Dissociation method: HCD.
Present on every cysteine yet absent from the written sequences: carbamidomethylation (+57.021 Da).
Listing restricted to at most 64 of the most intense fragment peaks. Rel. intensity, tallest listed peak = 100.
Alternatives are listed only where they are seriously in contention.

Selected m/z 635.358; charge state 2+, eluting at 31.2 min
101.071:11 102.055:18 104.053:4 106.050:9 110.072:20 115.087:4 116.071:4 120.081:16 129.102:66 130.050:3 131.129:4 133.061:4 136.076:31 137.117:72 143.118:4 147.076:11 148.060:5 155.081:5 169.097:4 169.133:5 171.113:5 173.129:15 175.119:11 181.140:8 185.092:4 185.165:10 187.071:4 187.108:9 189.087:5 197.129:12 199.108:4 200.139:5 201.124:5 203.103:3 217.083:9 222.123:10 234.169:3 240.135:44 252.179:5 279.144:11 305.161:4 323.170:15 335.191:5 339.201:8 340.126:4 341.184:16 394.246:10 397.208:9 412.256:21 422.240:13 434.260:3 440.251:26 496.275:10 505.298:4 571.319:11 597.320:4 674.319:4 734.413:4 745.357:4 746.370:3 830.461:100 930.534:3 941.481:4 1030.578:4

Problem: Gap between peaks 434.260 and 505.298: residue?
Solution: The match is alanine (A): gap 71.038, residue mass 71.037.

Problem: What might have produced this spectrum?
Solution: {"(-17.03)-QKTVPVEAVTSK": "99%"}

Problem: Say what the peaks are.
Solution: 830.46 y8 | 129.10 y1-18 | 240.14 b2 | 440.25 b4 | 412.26 a4 | 102.06 imm E | 341.18 b3 | 323.17 b3-18 | 422.24 b4-18 | 101.07 imm Q | 222.12 b2-18 | 496.28 internal PVEAV | 397.21 internal PVEA | 335.19 y3 | 505.30 y5 | 1030.58 y10 | 597.32 internal PVEAVT | 434.26 y4

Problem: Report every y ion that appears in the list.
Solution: y3, y4, y5, y8 and y10.

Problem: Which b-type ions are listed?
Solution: b2, b3 and b4.

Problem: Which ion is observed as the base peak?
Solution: m/z 830.461: y8, the last 8 residues (PVEAVTSK), charge 1+.

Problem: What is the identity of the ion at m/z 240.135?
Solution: Assignment for m/z 240.135: b2, i.e. the first 2 residues (QK), charge 1+.